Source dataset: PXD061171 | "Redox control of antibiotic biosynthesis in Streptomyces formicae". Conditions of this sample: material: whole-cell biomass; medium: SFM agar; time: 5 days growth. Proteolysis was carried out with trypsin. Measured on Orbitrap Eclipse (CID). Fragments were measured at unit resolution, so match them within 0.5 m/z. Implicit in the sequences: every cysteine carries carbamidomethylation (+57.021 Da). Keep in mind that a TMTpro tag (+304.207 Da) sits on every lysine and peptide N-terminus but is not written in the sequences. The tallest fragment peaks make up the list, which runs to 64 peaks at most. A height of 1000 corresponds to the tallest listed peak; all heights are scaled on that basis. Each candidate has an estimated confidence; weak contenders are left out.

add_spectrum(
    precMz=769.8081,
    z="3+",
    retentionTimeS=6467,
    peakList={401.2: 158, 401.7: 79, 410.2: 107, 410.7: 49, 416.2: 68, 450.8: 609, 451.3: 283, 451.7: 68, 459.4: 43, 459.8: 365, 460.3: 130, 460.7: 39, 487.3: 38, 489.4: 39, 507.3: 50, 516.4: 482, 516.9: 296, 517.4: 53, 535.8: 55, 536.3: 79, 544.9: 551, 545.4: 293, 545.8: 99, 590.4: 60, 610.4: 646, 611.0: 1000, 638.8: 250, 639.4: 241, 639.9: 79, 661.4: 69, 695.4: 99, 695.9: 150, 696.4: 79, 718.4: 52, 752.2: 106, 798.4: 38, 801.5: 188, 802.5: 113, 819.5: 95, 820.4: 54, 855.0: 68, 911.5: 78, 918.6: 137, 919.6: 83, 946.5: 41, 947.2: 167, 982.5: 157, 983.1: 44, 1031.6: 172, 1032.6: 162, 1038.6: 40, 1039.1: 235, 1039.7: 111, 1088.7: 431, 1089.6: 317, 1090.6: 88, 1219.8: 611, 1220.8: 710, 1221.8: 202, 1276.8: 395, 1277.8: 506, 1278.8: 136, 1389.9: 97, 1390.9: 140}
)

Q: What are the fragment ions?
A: 410.2 is b6++ | 416.2 is y4+ | 459.8 is b7++ | 487.3 is y5+ | 489.4 is b2+ | 516.4 is b8++ | 544.9 is b9++ | 590.4 is b3+ | 610.4 is y12++ | 638.8 is y13++ | 661.4 is b4+ | 695.9 is y14++ | 718.4 is b5+ | 801.5 is b6-H2O+ | 802.5 is b6-H2O+ isotope | 819.5 is b6+ | 820.4 is b6+ isotope | 918.6 is b7+ | 919.6 is b7+ isotope | 946.5 is b17++ | 982.5 is b18++ | 1031.6 is b8+ | 1039.1 is b19++ | 1088.7 is b9+ | 1089.6 is b9+ isotope | 1219.8 is y12+ | 1276.8 is y13+ | 1389.9 is y14+

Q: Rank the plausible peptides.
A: ALTAGTVLGPPQIALLAAIGR 99%